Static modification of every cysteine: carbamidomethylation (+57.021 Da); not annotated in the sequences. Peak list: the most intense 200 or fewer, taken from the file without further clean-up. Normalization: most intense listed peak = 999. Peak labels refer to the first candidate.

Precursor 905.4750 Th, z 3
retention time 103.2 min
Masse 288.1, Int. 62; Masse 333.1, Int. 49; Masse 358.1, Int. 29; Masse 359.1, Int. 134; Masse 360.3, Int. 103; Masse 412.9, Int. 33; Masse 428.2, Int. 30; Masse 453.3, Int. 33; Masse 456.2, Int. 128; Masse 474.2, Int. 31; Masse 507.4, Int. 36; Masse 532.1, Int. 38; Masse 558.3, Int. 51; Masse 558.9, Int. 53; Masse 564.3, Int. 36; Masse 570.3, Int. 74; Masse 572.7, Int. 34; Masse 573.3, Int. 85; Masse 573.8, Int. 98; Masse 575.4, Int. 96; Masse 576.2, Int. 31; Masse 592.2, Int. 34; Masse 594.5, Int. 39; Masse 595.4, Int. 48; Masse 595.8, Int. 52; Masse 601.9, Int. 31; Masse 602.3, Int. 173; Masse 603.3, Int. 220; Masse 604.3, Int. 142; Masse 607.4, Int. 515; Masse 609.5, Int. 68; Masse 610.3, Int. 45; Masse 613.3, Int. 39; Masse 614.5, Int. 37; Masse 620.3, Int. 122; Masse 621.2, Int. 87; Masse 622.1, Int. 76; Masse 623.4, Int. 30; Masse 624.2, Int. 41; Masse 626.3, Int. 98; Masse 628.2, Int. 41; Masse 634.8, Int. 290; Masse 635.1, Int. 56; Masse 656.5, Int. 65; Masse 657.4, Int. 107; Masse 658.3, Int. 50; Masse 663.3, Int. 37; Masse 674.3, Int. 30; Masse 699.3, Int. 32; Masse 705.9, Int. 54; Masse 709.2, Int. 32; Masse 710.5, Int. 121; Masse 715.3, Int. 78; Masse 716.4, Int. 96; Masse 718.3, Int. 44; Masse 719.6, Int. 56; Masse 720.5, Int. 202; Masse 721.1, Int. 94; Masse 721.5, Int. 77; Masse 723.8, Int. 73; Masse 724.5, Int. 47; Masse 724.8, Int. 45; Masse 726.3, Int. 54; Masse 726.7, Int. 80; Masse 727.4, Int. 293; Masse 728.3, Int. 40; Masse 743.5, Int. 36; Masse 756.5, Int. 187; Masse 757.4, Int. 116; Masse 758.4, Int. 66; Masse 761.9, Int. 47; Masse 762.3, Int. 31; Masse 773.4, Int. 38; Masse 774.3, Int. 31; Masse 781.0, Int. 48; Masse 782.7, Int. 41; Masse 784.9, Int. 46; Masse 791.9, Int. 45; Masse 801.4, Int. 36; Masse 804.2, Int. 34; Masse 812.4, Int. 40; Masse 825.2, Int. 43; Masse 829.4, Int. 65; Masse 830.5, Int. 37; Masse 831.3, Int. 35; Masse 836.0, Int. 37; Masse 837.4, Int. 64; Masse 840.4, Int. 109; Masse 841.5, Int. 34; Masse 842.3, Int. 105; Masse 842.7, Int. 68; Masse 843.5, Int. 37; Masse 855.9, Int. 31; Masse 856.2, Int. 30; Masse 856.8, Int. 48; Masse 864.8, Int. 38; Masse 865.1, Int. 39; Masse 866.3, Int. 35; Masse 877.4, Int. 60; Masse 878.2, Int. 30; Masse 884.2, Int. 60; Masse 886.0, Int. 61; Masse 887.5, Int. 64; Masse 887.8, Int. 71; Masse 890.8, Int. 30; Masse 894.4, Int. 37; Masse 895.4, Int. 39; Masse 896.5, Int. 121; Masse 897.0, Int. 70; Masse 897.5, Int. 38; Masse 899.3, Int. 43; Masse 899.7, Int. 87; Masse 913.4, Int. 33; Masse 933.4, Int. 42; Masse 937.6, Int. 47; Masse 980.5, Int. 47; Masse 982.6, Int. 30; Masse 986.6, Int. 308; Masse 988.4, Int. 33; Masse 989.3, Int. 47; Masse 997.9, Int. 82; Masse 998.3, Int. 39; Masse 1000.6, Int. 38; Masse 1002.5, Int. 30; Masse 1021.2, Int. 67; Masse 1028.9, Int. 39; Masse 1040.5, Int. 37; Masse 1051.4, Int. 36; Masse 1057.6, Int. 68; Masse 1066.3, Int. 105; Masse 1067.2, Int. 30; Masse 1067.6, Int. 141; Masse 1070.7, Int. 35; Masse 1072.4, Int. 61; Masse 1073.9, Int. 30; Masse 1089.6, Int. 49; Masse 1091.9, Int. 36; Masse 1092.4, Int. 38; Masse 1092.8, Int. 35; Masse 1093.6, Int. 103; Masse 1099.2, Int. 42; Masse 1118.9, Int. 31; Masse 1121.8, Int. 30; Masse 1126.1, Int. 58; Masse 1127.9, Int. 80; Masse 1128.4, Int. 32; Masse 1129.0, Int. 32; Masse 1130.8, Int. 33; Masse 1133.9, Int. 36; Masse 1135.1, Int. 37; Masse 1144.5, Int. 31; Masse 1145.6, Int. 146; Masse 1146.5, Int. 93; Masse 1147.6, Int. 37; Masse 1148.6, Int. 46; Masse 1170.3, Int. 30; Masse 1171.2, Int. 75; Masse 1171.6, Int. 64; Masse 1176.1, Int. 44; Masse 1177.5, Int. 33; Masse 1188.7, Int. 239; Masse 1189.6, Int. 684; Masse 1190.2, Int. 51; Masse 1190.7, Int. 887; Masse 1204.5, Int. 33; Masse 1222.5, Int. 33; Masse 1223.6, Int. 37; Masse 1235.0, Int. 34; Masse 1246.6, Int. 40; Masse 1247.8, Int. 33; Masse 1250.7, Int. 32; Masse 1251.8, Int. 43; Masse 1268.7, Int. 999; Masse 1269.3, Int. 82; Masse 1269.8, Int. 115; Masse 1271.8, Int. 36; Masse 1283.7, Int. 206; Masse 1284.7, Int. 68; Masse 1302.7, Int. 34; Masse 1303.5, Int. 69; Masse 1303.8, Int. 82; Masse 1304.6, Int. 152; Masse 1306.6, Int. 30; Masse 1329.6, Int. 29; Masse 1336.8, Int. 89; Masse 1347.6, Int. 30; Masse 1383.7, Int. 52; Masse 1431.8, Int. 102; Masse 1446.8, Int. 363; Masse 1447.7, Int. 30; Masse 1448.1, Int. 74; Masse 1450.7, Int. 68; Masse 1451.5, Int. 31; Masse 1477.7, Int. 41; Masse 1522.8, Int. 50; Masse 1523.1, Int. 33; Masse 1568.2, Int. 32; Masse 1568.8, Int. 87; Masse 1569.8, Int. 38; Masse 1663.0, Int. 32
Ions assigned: 575.4 y5 | 986.6 y10 | 1057.6 y11 | 1171.6 y12 | 1268.7 y13 | 634.8 y13++ | 1431.8 y14 | 716.4 y14++ | 997.9 y19++ | 453.3 b4 | 720.5 b7 | 1283.7 b12 | 1446.8 b13 | 1127.9 b22++ | 657.4 y6-NH3 | 727.4 y7-H2O | 603.3 b6-H2O | 576.2 y5 M+1 | 658.3 y6-NH3 M+1 | 728.3 y7-H2O M+1 | 1447.7 b13 M+1
Sequence: LPNKPAVPFSTMYPNASGPAVDLLSK, probability 99%
Mass error: -4.3 ppm
Intensity explained: 24%
Backbone bonds with an ion: 9 of 25
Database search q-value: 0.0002
Species: Prymnesium parvum
Observed mass: 2713.403 Da
Residues the ladder does not order: L1-K4, P5-V7, P8-M12, S17-V21, L23-K26

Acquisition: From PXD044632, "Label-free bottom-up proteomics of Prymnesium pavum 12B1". The sample was taken from Prymnesium parvum. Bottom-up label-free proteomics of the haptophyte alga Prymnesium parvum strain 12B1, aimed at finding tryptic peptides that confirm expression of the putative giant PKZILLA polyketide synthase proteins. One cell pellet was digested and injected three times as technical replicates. Sample details: strain: 12B1; material: lyophilized cell pellet; extract: tryptic peptides (urea/SDS lysate). Enzymatic digestion was performed using trypsin. Fragmentation: CID; instrument: Orbitrap Fusion. Fragment m/z values are accurate only to about 0.5.